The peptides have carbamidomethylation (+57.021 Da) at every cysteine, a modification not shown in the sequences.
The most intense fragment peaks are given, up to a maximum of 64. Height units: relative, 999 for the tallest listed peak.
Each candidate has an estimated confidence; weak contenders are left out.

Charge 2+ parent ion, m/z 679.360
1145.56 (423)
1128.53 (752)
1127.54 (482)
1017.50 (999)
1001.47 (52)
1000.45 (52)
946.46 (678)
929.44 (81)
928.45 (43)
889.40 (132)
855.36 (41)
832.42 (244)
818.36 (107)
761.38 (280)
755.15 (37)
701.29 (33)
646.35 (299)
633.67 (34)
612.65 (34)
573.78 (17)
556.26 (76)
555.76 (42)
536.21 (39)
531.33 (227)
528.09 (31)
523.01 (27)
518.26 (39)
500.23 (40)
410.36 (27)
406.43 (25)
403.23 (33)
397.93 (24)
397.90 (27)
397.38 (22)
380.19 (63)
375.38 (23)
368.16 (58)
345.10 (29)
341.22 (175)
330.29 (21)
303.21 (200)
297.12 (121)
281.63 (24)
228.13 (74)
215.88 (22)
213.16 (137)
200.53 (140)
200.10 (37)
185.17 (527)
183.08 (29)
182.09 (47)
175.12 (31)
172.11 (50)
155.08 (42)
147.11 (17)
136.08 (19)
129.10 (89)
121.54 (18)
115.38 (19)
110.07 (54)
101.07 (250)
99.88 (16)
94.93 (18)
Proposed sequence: LVQANADDIDRK (secure, 99%)
PTMs: none
Elemental formula: C56H96N18O21
Intensity explained: 77%
Bonds covered: 9 of 11
Neutral mass: 1356.705 Da
Ion assignments:
147.11  y1
303.21  y2
531.33  y4
646.35  y5
761.38  y6
832.42  y7
946.46  y8
1017.50  y9
1145.56  y10
213.16  b2
341.22  b3
129.10  y1-H2O
928.45  y8-H2O
929.44  y8-NH3
1127.54  y10-H2O
1128.53  y10-NH3
185.17  a2
172.11  internal-QA-CO
200.10  internal-QA
228.13  internal-VQ
101.07  immonium Q

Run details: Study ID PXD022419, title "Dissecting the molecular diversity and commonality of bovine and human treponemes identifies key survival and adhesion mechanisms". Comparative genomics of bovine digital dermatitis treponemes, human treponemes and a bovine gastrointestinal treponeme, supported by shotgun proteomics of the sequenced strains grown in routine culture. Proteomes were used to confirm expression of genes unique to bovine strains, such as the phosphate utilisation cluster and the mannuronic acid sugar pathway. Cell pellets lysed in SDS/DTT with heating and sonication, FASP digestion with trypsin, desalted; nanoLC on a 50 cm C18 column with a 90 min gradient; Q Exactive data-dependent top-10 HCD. Sample details: organism: Treponema phagedenis; material: cell pellet. Protein digestion was performed with trypsin. Instrument: Q Exactive.